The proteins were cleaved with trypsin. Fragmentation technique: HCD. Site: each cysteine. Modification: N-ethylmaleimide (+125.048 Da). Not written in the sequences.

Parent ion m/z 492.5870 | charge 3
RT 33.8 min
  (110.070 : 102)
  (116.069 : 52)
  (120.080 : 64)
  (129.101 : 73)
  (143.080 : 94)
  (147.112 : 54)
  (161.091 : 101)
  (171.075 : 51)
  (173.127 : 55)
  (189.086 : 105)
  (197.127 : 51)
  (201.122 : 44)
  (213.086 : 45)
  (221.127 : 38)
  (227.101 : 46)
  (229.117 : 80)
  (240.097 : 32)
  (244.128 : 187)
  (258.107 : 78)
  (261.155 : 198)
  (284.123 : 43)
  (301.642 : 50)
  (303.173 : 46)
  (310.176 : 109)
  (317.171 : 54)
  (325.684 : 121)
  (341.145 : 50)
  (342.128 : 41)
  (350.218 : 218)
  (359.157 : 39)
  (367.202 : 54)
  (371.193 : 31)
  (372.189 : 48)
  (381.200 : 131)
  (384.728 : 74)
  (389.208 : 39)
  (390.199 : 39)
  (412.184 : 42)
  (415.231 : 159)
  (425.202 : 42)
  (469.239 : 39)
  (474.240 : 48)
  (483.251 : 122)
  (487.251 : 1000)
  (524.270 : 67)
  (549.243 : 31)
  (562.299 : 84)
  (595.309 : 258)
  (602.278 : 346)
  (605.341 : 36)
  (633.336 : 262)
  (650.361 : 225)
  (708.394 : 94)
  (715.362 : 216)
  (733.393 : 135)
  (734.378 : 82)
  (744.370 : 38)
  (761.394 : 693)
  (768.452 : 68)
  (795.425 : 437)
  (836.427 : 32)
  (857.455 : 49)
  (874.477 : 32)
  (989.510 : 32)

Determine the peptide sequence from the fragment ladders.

With a charge of 3+, the precursor at m/z 492.5870 amounts to 1474.739 Da as a neutral molecule.

The y series goes from the C-terminus, and its starting value is water plus a proton (19.018):
y1 147.112: +128.094 = K
y2 261.155: +114.043 = N
y3 390.199: +129.044 = E
y4 487.251: +97.052 = P
y5 602.278: +115.027 = D
y6 715.362: +113.084 = L/I
Step from the last y ion to MH+: 760.38 = a gap (residues unknown)

Here is the b series, read from the N-terminus and starting from a proton (1.007):
b(n) 350.218: +349.211 = a gap (residues unknown)
b(n) 562.299: +212.081 = a gap consistent with D + P
b(n) 633.336: +71.037 = A
b(n) 761.394: +128.058 = Q
b(n) 874.477: +113.083 = L/I
b(n) 989.510: +115.033 = D

Sequence with mass gaps: (349.211 Da)(212.081 Da)AQLDPENK. Each L may be isoleucine.

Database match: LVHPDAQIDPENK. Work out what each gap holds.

349.211 = LVH (calculated 349.211)
212.081 = PD (calculated 212.080)
The peptide's calculated mass is 1474.742 Da.

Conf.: firm, 99%
Matched peaks:
y1+ +K: 147.112
y2+ +N: 261.155
y3+ +E: 390.199
y4+ +P: 487.251
y4++: 244.128
y5+ +D: 602.278
y5++: 301.642
y6+ +I: 715.362
b3+ +LVH: 350.218
b5+ +PD: 562.299
b6+ +A: 633.336
b6++: 317.171
b7+ +Q: 761.394
b7++: 381.200
b8+ +I: 874.477
b9+ +D: 989.510
y1-H2O+: 129.101
y3-H2O+: 372.189
y4-H2O+: 469.239
b7-NH3+: 744.370
b8-NH3+: 857.455
a6+: 605.341
internal-ID-CO: 201.122
internal-PD: 213.086
internal-PE: 227.101
internal-ID: 229.117
internal-PDA: 284.123
internal-PEN: 341.145
internal-DPE: 342.128
internal-PDAQ: 412.184
immonium H: 110.070